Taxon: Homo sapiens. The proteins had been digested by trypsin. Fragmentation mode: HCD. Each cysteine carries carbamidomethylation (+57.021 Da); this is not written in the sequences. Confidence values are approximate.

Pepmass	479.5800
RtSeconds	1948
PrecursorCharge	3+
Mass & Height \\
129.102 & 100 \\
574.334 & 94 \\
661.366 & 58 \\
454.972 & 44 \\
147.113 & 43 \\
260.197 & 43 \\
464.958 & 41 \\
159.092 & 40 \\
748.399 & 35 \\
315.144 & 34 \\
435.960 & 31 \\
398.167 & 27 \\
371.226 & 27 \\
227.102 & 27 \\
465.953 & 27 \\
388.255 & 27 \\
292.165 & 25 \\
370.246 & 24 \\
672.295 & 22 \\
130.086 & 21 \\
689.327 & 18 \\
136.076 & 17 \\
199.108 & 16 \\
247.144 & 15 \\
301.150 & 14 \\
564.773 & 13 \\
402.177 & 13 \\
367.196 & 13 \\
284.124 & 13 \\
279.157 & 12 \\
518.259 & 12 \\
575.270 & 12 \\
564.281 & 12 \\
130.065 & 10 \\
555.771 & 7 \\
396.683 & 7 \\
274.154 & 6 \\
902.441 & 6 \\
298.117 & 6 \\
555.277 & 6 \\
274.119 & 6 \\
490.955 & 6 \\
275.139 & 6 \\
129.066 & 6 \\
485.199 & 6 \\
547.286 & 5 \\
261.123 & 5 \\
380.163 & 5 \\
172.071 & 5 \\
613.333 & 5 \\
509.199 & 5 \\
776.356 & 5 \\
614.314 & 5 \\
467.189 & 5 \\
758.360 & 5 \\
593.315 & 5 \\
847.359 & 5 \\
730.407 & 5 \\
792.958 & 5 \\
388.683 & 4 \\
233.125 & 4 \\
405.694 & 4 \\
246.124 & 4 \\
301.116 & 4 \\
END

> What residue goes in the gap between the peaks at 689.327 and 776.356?
Between the peaks lies a gap of 87.029, matching serine (S), for which the residue mass is 87.032.

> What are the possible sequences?
* KYPEGNSSWQIK 0.90

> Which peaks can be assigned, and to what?
147.113 = y1, 260.197 = y2, 388.255 = y3, 574.334 = y4, 661.366 = y5, 748.399 = y6, 292.165 = b2, 518.259 = b4, 689.327 = b6, 776.356 = b7, 388.683 = b7^2, 129.102 = y1-18, 130.086 = y1-17, 370.246 = y3-18, 371.226 = y3-17, 279.157 = y4-17^2, 902.441 = y8-17, 564.281 = y10-18^2, 564.773 = y10-17^2, 274.154 = b2-18, 275.139 = b2-17, 672.295 = b6-17, 172.071 = int(GN), 199.108 = int(PE-28), 227.102 = int(PE), 246.124 = int(SW-28), 261.123 = int(YP), 274.119 = int(SW), 284.124 = int(PEG), 301.116 = int(EGN), 315.144 = int(WQ), 398.167 = int(PEGN), 402.177 = int(SWQ), 485.199 = int(PEGNS), 136.076 = Y immonium, 159.092 = W immonium

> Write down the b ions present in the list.
b2, b4, b6 and b7.

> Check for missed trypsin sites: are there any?
1 found, after K1.

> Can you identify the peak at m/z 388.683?
Assignment for m/z 388.683: b7^2, i.e. the first 7 residues (KYPEGNS), charge 2+.